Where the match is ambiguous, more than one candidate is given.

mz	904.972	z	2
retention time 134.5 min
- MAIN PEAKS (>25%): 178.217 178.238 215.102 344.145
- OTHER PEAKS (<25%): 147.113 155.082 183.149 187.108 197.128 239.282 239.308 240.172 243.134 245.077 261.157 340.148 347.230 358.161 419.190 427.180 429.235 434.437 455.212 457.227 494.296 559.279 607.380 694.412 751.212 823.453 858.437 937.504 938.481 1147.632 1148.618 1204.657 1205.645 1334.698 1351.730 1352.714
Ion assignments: 147.11 -> y1+ +K; 347.23 -> y3+ +SI; 494.30 -> y4+ +F; 607.38 -> y5+ +L; 694.41 -> y6+ +S; 823.45 -> y7+ +E; 938.48 -> y8+ +N[+0.9840]; 1148.62 -> y10+ +PI; 1205.65 -> y11+ +G; 1352.71 -> y12+ +F; 215.10 -> b2+ +VD; 344.15 -> b3+ +E; 457.23 -> b4+ +I; 1334.70 -> y12-H2O+; 187.11 -> a2+; 429.24 -> a4+; 155.08 -> GP internal; 243.13 -> EI internal; 245.08 -> DE internal; 261.16 -> IF internal; 340.15 -> DEI-H2O internal; 358.16 -> DEI internal; 455.21 -> PIN[+0.9840]E internal
Best match: VDEIFGPIN[+0.9840]ESLFSIK (very strong, 98%)
Modifications: deamidation on N9
Monoisotopic mass: 1807.9244 Da
Share of listed intensity explained: 50%
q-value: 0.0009
Neutral mass: 1807.929 Da

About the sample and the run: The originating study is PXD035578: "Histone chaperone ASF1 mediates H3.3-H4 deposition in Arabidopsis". Sample: Arabidopsis thaliana. Recorded for this sample: strain: Col-0; method: IP-MS, 140 min gradient, Orbitrap. Digest: trypsin. MS/MS fragmentation: HCD.